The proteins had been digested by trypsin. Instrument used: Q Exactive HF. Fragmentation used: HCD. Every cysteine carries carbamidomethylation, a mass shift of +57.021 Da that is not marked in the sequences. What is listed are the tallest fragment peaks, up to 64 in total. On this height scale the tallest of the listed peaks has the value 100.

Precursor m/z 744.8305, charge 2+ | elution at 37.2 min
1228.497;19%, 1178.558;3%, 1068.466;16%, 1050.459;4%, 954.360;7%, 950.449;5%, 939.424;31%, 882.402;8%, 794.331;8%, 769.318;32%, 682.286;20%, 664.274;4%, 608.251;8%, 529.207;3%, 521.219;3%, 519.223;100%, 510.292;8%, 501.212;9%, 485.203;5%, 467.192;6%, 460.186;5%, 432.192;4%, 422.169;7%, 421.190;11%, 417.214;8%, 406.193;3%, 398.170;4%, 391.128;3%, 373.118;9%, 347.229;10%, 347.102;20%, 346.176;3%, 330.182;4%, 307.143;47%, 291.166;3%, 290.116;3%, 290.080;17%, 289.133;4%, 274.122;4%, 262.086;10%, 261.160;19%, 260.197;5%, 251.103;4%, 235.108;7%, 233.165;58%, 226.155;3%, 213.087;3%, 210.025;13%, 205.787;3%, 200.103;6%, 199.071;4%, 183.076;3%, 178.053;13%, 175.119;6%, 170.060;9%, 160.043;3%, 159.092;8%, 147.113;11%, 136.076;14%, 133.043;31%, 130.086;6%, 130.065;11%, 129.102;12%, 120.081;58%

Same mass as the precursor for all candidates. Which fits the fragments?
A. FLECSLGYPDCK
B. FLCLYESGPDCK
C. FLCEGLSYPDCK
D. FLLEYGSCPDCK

Answer: C

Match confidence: confident
Annotated peaks:
mz,ion
120.081,F immonium
129.102,y1-H2O
130.086,y1-NH3
133.043,C(cam) immonium
136.076,Y immonium
147.113,y1
213.087,internal PD
233.165,a2
251.103,internal SY
261.160,b2
262.086,internal CE-CO
274.122,internal LC
289.133,y2-H2O
290.080,internal CE
290.116,y2-NH3
307.143,y2
347.102,internal CEG
373.118,internal PDC
421.190,b3
422.169,y3
460.186,internal LCEG
501.212,y4-H2O
519.223,y4
664.274,y5-H2O
682.286,y5
769.318,y6
882.402,y7
939.424,y8
1050.459,y9-H2O
1068.466,y9
1228.497,y10